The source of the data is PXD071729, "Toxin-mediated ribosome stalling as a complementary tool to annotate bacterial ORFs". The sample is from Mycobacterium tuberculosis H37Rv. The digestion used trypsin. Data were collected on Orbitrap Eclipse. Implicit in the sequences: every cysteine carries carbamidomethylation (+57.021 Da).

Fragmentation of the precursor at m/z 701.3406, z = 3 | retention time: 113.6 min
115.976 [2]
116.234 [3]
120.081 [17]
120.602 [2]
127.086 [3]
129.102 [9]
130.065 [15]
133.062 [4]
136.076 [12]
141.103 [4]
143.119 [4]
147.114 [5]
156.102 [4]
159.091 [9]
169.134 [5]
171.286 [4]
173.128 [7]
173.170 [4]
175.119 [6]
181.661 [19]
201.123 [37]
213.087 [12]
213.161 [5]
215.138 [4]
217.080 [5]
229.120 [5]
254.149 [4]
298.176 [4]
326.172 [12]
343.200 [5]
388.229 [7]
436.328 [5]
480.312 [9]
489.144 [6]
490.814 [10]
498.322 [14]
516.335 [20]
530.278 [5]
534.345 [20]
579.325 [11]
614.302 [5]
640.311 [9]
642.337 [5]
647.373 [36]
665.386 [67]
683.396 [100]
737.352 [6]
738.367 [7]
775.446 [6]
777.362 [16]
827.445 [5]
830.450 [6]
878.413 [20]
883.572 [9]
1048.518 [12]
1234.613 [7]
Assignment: DIPDIWQWGITDADLESK (confidence 90%)
Modifications: none; Explained intensity: 20%; Backbone bonds with an ion: 6 of 17; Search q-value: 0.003
Marked peaks:
147.114 → y1 +K
777.362 → y7
878.413 → y8 +T
1048.518 → y10 +GI
229.120 → b2 +DI
326.172 → b3 +P
129.102 → y1-H2O
201.123 → a2
298.176 → a3
159.091 → W immonium